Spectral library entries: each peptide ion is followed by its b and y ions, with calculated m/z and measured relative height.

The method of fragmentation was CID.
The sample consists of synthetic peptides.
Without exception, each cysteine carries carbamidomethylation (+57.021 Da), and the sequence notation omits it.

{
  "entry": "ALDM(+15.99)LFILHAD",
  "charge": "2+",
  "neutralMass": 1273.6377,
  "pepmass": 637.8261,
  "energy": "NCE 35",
  "productMz": [185.1284, 205.0819, 300.1554, 342.1408, 447.1908, 455.2249, 488.2520, 535.7888, 545.7655, 560.2748, 568.3090, 571.3074, 602.3076, 707.3433, 715.3774, 820.4274, 828.4614, 933.5114, 975.4968, 1070.5703, 1090.5238],
  "relInt": [1, 2, 5, 38, 12, 51, 5, 20, 29, 36, 100, 19, 12, 69, 62, 48, 22, 36, 9, 13, 29],
  "assignment": ["b2", "y2", "b3", "y3", "b4", "y4", "y8++", "b9++", "y9++", "b5", "y5", "b10++", "y10++", "b6", "y6", "b7", "y7", "b8", "y8", "b9", "y9"]
}

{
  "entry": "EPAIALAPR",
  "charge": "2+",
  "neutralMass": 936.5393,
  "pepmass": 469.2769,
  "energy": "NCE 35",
  "productMz": [175.1190, 272.1717, 320.7107, 343.2088, 356.2292, 411.2238, 456.2929, 482.2609, 527.3300, 595.3450, 640.4141, 711.4512],
  "relInt": [2, 35, 2, 76, 10, 3, 63, 1, 100, 2, 3, 3],
  "assignment": ["y1", "y2", "y6++", "y3", "y7++", "b4", "y4", "b5", "y5", "b6", "y6", "y7"]
}

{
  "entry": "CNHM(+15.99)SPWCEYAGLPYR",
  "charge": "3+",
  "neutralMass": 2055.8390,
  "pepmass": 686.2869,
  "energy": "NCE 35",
  "productMz": [274.6632, 275.0808, 280.0912, 323.6072, 372.1336, 412.1398, 420.2242, 435.2350, 465.1733, 545.1886, 548.3191, 559.1752, 564.7607, 605.3406, 609.7099, 646.2072, 657.8004, 676.3777, 691.2416, 706.3268, 726.7601, 743.2599, 749.8428, 755.2709, 811.8129, 823.3605, 839.4410, 860.3392, 891.8900, 929.3393, 941.8709, 948.9114, 968.4836, 1089.3699, 1128.5143, 1218.4125],
  "relInt": [1, 1, 6, 2, 6, 2, 3, 66, 3, 15, 18, 2, 13, 100, 36, 14, 39, 74, 4, 13, 89, 2, 3, 28, 73, 2, 23, 4, 6, 16, 7, 3, 16, 4, 7, 2],
  "assignment": ["y4++", "b2", "b4++", "b5++", "b6++", "b3", "y7++", "y3", "b7++", "b8++", "y4", "b4", "y9++", "y5", "b9++", "b5", "y10++", "y6", "b10++", "y11++", "b11++", "b6", "y12++", "b12++", "b13++", "y13++", "y7", "b14++", "y14++", "b7", "b15++", "y15++", "y8", "b8", "y9", "b9"]
}

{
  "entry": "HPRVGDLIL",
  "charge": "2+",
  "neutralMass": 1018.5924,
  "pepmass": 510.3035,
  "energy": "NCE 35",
  "productMz": [235.1190, 245.1860, 331.6721, 388.2141, 441.7740, 444.7561, 662.3369, 775.4210, 785.4880, 882.5407, 888.5050],
  "relInt": [4, 3, 7, 28, 9, 100, 5, 21, 6, 25, 7],
  "assignment": ["b2", "y2", "b6++", "b7++", "y8++", "b8++", "b6", "b7", "y7", "y8", "b8"]
}

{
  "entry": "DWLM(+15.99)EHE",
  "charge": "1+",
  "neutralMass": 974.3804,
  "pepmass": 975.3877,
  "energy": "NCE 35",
  "productMz": [285.1194, 302.1135, 414.1619, 415.1976, 561.1973, 562.2330, 674.2814, 691.2756, 828.3345, 860.3607],
  "relInt": [8, 2, 10, 5, 17, 7, 23, 10, 77, 100],
  "assignment": ["y2", "b2", "y3", "b3", "y4", "b4", "y5", "b5", "b6", "y6"]
}

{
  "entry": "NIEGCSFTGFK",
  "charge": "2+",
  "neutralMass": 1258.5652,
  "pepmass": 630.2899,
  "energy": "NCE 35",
  "productMz": [228.1343, 351.2027, 357.1768, 414.1983, 452.2504, 516.7264, 573.2684, 574.2290, 599.3188, 686.3508, 808.3294, 846.3815, 903.4029, 909.3771, 1032.4456, 1113.4669],
  "relInt": [17, 6, 12, 2, 7, 4, 5, 4, 4, 8, 2, 7, 44, 3, 100, 6],
  "assignment": ["b2", "y3", "b3", "b4", "y4", "y9++", "y10++", "b5", "y5", "y6", "b7", "y7", "y8", "b8", "y9", "b10"]
}

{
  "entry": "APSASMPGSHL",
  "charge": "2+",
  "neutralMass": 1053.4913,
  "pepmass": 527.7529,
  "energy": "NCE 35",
  "productMz": [169.0972, 255.6372, 256.1292, 269.1608, 327.1663, 356.1928, 400.1920, 413.2143, 414.1983, 443.7080, 462.2056, 492.2344, 510.2671, 545.2388, 641.3076, 642.2916, 728.3396, 786.3451, 799.3767, 886.4088, 923.4040],
  "relInt": [5, 2, 8, 3, 9, 2, 1, 5, 9, 5, 27, 64, 100, 15, 16, 4, 34, 2, 11, 27, 1],
  "assignment": ["b2", "y5++", "b3", "y2", "b4", "y3", "y8++", "y4", "b5", "y9++", "b10++", "y10++", "y5", "b6", "y6", "b7", "y7", "b9", "y8", "y9", "b10"]
}

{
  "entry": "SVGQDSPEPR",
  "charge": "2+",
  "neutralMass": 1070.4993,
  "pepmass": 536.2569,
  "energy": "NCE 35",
  "productMz": [175.1190, 187.1077, 244.1292, 272.1717, 372.1878, 401.2143, 414.6960, 443.2067, 487.2147, 492.7409, 498.2671, 574.2467, 585.2991, 671.2995, 700.3260, 800.3421, 828.3846, 885.4061, 897.3948],
  "relInt": [3, 26, 3, 36, 11, 3, 6, 61, 20, 6, 54, 9, 43, 2, 60, 16, 7, 100, 1],
  "assignment": ["y1", "b2", "b3", "y2", "b4", "y3", "y7++", "y8++", "b5", "y9++", "y4", "b6", "y5", "b7", "y6", "b8", "y7", "y8", "b9"]
}

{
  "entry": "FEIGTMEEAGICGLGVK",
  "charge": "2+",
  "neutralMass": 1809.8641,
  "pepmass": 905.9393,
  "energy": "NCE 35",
  "productMz": [277.1183, 303.2027, 390.2024, 402.2258, 416.2867, 447.2238, 473.3082, 502.2657, 548.2715, 566.7870, 632.3073, 633.3389, 679.3120, 682.8311, 711.3418, 746.4229, 767.8839, 803.4444, 808.3546, 832.4052, 874.4815, 937.3972, 1003.5241, 1008.4343, 1065.4557, 1132.5667, 1178.5398, 1263.6072, 1338.5704, 1364.6549, 1395.5919, 1421.6763, 1508.6760, 1534.7604, 1565.6974, 1663.8030, 1664.7659],
  "relInt": [9, 15, 9, 5, 7, 5, 29, 4, 10, 4, 13, 72, 16, 6, 9, 18, 56, 100, 12, 12, 91, 20, 50, 32, 12, 76, 23, 48, 13, 13, 2, 35, 11, 7, 6, 4, 11],
  "assignment": ["b2", "y3", "b3", "y8++", "y4", "b4", "y5", "y10++", "b5", "y11++", "y12++", "y6", "b6", "y13++", "y14++", "y7", "y15++", "y8", "b7", "y16++", "y9", "b8", "y10", "b9", "b10", "y11", "b11", "y12", "b12", "y13", "b13", "y14", "b14", "y15", "b15", "y16", "b16"]
}

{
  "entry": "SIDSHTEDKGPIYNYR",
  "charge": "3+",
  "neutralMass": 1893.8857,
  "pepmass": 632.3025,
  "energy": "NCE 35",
  "productMz": [201.1234, 226.6162, 316.1503, 338.1823, 385.6694, 403.1823, 413.2163, 441.7271, 443.1829, 452.2252, 505.7745, 507.2303, 535.7411, 540.2413, 563.2880, 584.2675, 615.2885, 641.2889, 678.3331, 722.3412, 728.3726, 746.8626, 770.3315, 779.3626, 790.3786, 825.4254, 847.8921, 860.8943, 882.4468, 885.3585, 904.4341, 1010.5418, 1013.4534, 1070.4749],
  "relInt": [3, 2, 3, 3, 1, 3, 16, 10, 2, 8, 11, 4, 4, 9, 10, 4, 49, 3, 32, 3, 10, 20, 11, 3, 24, 13, 100, 2, 26, 11, 1, 3, 12, 4],
  "assignment": ["b2", "y3++", "b3", "y2", "b7++", "b4", "y6++", "y7++", "b8++", "y3", "y8++", "b9++", "b10++", "b5", "y9++", "b11++", "y4", "b6", "y11++", "b13++", "y5", "y12++", "b7", "b14++", "y13++", "y6", "y14++", "b15++", "y7", "b8", "y15++", "y8", "b9", "b10"]
}

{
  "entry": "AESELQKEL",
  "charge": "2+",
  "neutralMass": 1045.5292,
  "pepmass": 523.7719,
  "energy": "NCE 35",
  "productMz": [201.0870, 261.1445, 288.1190, 315.6947, 389.2395, 393.7032, 417.1616, 423.7320, 458.2245, 488.2533, 517.2980, 530.2457, 630.3821, 658.3043, 759.4247, 786.3992, 846.4567, 915.4418],
  "relInt": [32, 10, 7, 1, 45, 6, 10, 12, 100, 4, 7, 6, 26, 32, 11, 29, 74, 77],
  "assignment": ["b2", "y2", "b3", "y5++", "y3", "b7++", "b4", "y7++", "b8++", "y8++", "y4", "b5", "y5", "b6", "y6", "b7", "y7", "b8"]
}

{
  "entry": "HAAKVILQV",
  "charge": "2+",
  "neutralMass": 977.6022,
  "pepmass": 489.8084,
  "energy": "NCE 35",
  "productMz": [209.1033, 246.1448, 280.1404, 310.6976, 359.2289, 367.2396, 408.2354, 431.2689, 472.3130, 507.3038, 571.3813, 620.3879, 699.4763, 733.4719, 770.5134, 841.5505, 861.5305],
  "relInt": [39, 17, 5, 3, 15, 9, 20, 100, 27, 6, 2, 36, 8, 63, 61, 28, 2],
  "assignment": ["b2", "y2", "b3", "b6++", "y3", "b7++", "b4", "b8++", "y4", "b5", "y5", "b6", "y6", "b7", "y7", "y8", "b8"]
}